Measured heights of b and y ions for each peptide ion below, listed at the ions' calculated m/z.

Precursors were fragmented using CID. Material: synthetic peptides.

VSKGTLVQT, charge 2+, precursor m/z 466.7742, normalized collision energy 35
* 187.108/8 <b2+>
* 237.140/4 <b5++>
* 248.124/32 <y2+>
* 315.203/8 <b3+>
* 343.216/8 <b7++>
* 347.193/12 <y3+>
* 407.245/100 <b8++>
* 417.240/44 <y8++>
* 473.272/4 <b5+>
* 586.356/28 <b6+>
* 618.346/20 <y6+>
* 685.424/80 <b7+>
* 746.441/20 <y7+>
* 813.483/40 <b8+>
* 833.473/8 <y8+>

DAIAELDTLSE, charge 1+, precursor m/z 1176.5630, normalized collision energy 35
* 500.235/2 <b5+>
* 613.319/8 <b6+>
* 677.335/2 <y6+>
* 728.346/8 <b7+>
* 806.378/3 <y7+>
* 829.394/34 <b8+>
* 877.415/5 <y8+>
* 942.478/100 <b9+>
* 990.499/1 <y9+>
* 1029.510/48 <b10+>

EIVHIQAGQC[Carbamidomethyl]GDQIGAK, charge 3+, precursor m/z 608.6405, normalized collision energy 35
* 218.150/4 <y2+>
* 240.134/2 <b4++>
* 243.134/2 <b2+>
* 275.171/17 <y3+>
* 344.685/4 <y7++>
* 388.255/6 <y4+>
* 396.224/3 <b7++>
* 424.735/29 <b8++>
* 479.261/29 <b4+>
* 488.729/36 <y9++>
* 488.764/27 <b9++>
* 516.314/9 <y5+>
* 517.240/44 <y10++>
* 552.759/38 <y11++>
* 568.779/40 <b10++>
* 592.345/21 <b5+>
* 597.290/100 <b11++>
* 631.341/14 <y6+>
* 654.804/8 <b12++>
* 673.330/6 <y13++>
* 688.362/63 <y7+>
* 718.833/3 <b13++>
* 720.404/13 <b6+>
* 741.860/3 <y14++>
* 775.375/20 <b14++>
* 791.441/26 <b7+>
* 803.886/8 <b15++>
* 839.404/18 <b16++>
* 848.462/69 <b8+>
* 976.521/13 <b9+>
* 1033.473/5 <y10+>
* 1104.510/3 <y11+>

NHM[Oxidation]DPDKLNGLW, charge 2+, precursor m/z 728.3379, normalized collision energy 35
* 252.109/11 <b2+>
* 318.181/4 <y2+>
* 375.203/2 <y3+>
* 399.145/4 <b3+>
* 484.219/4 <b8++>
* 489.246/2 <y4+>
* 514.171/34 <b4+>
* 541.240/6 <b9++>
* 569.751/5 <b10++>
* 602.330/4 <y5+>
* 611.224/1 <b5+>
* 626.293/100 <b11++>
* 671.316/12 <y11++>
* 845.452/1 <y7+>
* 854.346/5 <b7+>
* 942.504/40 <y8+>
* 967.430/6 <b8+>
* 1057.531/10 <y9+>
* 1081.473/6 <b9+>
* 1138.495/4 <b10+>
* 1204.567/15 <y10+>
* 1251.579/3 <b11+>

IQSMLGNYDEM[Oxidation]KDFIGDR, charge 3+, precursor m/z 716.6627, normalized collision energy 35
* 242.150/4 <b2+>
* 329.182/1 <b3+>
* 460.251/2 <y4+>
* 563.763/2 <y9++>
* 573.307/1 <b5+>
* 607.320/2 <y5+>
* 621.277/2 <y10++>
* 630.328/2 <b6+>
* 702.809/2 <y11++>
* 788.341/20 <y13++>
* 844.883/13 <y14++>
* 910.403/12 <y15++>
* 929.921/2 <b16++>
* 953.919/100 <y16++>
* 1017.948/3 <y17++>